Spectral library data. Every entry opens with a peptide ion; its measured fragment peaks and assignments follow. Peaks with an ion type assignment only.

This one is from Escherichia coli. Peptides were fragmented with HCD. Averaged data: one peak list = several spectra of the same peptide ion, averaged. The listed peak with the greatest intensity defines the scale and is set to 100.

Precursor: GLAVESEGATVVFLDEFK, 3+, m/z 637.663
    143.117:79 "a2"
    147.112:15 "y1"
    171.112:64 "b2"
    173.128:13 "int(TV-CO)"
    187.071:6 "int(EG)"
    201.122:16 "int(TV)"
    219.149:13 "int(VF-CO)"
    233.164:10 "int(FL-CO)"
    242.149:50 "b3"
    245.077:9 "int(DE)"
    247.144:10 "int(VF)"
    261.158:7 "int(FL)"
    294.180:31 "y2"
    300.155:7 "int(AVE)"
    313.222:10 "a4"
    341.218:11 "b4"
    358.160:9 "int(LDE)"
    376.186:12 "int(FLD)"
    392.146:7 "int(DEF)"
    405.214:15 "y3-H2O"
    423.223:14 "y3"
    538.248:36 "y4"
    539.260:10 "y4 13C"
    651.332:49 "y5"
    798.400:100 "y6"
    897.462:91 "y7"
    915.437:9 "b10"
    996.526:24 "y8"
    1097.582:15 "y9"
    1225.636:12 "y11"
How sure: 99%

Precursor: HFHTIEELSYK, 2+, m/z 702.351
    120.081:8 "F immonium"
    129.102:33 "y1-H2O"
    130.087:20 "y1-NH3"
    136.076:46 "Y immonium"
    147.113:35 "y1"
    215.138:7 "int(TI)"
    239.113:8 "int(HT)"
    257.140:79 "a2"
    285.133:100 "b2"
    310.176:25 "y2"
    397.210:21 "y3"
    404.183:41 "b3-H2O"
    447.709:14 "b7 2+"
    510.288:12 "y4"
    551.280:12 "y9-H2O 2+"
    560.289:10 "y9 2+"
    624.816:10 "y10-H2O 2+"
    639.334:9 "y5"
    693.339:12 "p-H2O 2+"
    768.375:12 "y6"
    881.458:14 "y7"
    894.401:10 "b7"
    982.511:32 "y8"
    1076.518:12 "b9-H2O"
    1101.551:9 "y9-H2O"
    1119.566:50 "y9"
    1266.633:9 "y10"
How sure: 99%

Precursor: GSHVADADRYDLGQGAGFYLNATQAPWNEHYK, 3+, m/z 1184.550
    264.109:11 "b3-H2O"
    282.119:45 "b3"
    353.192:11 "a4"
    381.187:30 "b4"
    447.234:14 "y3"
    567.249:12 "b6"
    690.313:12 "y5"
    743.342:10 "b14 2+"
    743.841:11 "b14 2+ 13C"
    771.847:15 "b15 2+"
    807.368:22 "b16 2+"
    835.879:34 "b17 2+"
    973.451:100 "y7"
    990.945:31 "b19 2+"
    1044.487:45 "y8"
    1047.484:27 "b20 2+"
    1104.507:15 "b21 2+"
    1140.026:14 "b22 2+"
    1155.524:15 "y9-NH3"
    1187.507:25 "b11"
    1188.494:15 "b11 13C"
    1273.591:37 "y10"
    1290.099:11 "b25 2+"
    1300.580:18 "b12"
    1344.627:24 "y11"
    1357.613:13 "b13"
    1441.642:10 "y12-NH3"
    1458.679:43 "y12"
    1485.672:20 "b14"
    1542.701:11 "b15"
    1571.758:21 "y13"
    1572.764:23 "y13 13C"
    1586.239:15 "y28 2+"
    1613.728:15 "b16"
    1734.824:14 "y14"
    1817.828:11 "b18"
How sure: 99%